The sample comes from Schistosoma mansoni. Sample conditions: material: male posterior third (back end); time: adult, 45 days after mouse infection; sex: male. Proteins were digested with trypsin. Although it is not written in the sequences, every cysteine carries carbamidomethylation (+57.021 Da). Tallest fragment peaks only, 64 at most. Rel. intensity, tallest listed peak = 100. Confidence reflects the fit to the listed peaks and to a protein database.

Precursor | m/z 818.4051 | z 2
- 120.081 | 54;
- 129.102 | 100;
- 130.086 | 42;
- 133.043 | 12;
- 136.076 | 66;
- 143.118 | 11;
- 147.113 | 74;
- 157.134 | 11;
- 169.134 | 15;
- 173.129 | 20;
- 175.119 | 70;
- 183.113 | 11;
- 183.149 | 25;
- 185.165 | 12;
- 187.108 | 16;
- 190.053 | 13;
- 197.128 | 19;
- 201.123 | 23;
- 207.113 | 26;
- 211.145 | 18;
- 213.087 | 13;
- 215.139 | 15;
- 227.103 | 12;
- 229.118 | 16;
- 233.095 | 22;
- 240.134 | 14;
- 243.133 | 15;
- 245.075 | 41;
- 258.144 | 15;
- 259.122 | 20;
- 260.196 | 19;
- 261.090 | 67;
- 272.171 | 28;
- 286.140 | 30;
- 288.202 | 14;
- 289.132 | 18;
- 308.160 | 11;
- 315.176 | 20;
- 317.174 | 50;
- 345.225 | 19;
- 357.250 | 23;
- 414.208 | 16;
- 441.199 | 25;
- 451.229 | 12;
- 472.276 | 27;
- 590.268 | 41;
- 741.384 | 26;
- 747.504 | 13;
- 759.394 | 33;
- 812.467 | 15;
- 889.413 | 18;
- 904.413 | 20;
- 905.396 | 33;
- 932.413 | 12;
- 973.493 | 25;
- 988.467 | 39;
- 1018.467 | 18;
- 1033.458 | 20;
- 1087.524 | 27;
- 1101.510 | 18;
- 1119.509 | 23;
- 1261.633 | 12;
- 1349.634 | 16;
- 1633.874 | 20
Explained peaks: 120.081 [imm F]; 129.102 [y1-H2O]; 130.086 [y1-NH3]; 147.113 [y1]; 260.196 [y2]; 414.208 [b4]; 889.413 [b8]; 1018.467 [b9]; 1101.510 [b10-H2O]; 1119.509 [b10]
Best candidate: RAADEFAQETWAIK
Assignment confidence: fairly confident
PTMs: none; Formula: C73H110N20O23; Error: -5.9 ppm; Bond coverage: 6 of 13; Protein: SmIrV1 protein (Q04702); Position in protein: 424-437; Protein's organism: Schistosoma mansoni